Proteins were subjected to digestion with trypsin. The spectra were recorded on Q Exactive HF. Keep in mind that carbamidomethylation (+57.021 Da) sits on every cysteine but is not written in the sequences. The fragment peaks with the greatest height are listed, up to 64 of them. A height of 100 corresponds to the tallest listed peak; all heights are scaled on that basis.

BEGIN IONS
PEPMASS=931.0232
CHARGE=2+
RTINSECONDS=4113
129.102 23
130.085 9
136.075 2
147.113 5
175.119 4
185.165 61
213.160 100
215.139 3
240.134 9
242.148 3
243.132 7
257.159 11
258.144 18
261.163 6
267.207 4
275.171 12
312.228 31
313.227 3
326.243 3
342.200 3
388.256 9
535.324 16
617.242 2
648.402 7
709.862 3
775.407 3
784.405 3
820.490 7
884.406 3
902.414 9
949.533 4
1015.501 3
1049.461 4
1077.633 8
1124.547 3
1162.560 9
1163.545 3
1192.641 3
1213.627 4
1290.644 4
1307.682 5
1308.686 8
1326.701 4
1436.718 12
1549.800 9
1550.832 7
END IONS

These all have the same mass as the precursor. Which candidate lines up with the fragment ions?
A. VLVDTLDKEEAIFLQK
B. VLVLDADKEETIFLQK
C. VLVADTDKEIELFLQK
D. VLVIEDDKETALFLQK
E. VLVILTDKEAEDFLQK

Option D. Count the b and y ions that match: 11 for A, 12 for B, 11 for C, 18 for D and 10 for E.

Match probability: 0.99
Marked peaks: 129.10 is y1-H2O; 130.09 is y1-NH3; 147.11 is y1; 185.17 is a2; 213.16 is b2; 215.14 is internal IE-CO; 242.15 is internal LQ; 243.13 is internal IE; 257.16 is y2-H2O; 258.14 is y2-NH3; 275.17 is y2; 312.23 is b3; 326.24 is internal LVI; 342.20 is internal VIE; 388.26 is y3; 535.32 is y4; 648.40 is y5; 709.86 is y12-H2O²⁺; 775.41 is y13²⁺; 784.41 is b7; 820.49 is y7; 949.53 is y8; 1077.63 is y9; 1192.64 is y10; 1213.63 is b11; 1290.64 is y11-NH3; 1307.68 is y11; 1308.69 is b12-H2O; 1326.70 is b12; 1436.72 is y12; 1549.80 is y13